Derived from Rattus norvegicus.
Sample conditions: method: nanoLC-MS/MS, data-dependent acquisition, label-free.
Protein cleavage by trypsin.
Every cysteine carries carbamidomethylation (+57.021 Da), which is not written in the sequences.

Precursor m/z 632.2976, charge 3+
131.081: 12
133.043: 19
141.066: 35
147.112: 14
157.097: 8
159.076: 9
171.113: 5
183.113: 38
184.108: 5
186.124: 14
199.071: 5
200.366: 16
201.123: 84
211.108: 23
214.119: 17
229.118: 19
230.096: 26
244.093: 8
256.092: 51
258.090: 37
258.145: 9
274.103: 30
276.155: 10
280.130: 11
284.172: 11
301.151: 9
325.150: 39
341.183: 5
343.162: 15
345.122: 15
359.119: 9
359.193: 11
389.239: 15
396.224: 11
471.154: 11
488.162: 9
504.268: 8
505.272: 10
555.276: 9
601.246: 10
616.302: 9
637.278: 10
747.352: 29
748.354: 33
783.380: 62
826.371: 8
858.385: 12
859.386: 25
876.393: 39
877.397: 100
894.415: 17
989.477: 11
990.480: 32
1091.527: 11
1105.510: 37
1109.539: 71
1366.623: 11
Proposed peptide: EVNVSPCPTQPCQ(+0.98)LHK (confidence 85%); another sequence or form (confidence 15%)
Mods: deamidation on Q13 | Monoisotopic mass: 1893.8713 Da | Error: -0.2 ppm | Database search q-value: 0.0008 | Protein: NPC intracellular cholesterol transporter 2 (Npc2, F7FJQ3) | Position in protein: 68-83 | Taxon: Rattus norvegicus | Precursor neutral mass: 1893.871 Da
Assigned peaks:
133.043,imm C(cam)
147.112,y(1)
201.123,a(2)
211.108,b(2)-H2O
229.118,b(2)
284.172,y(2)
301.151,NVS internal
325.150,b(3)-H2O
343.162,b(3)
345.122,SPC internal
555.276,y(9)^2+
637.278,PCQ(+0.98)LH internal
783.380,y(6)
894.415,y(7)-NH3
1091.527,y(9)-H2O
1109.539,y(9)
1366.623,y(11)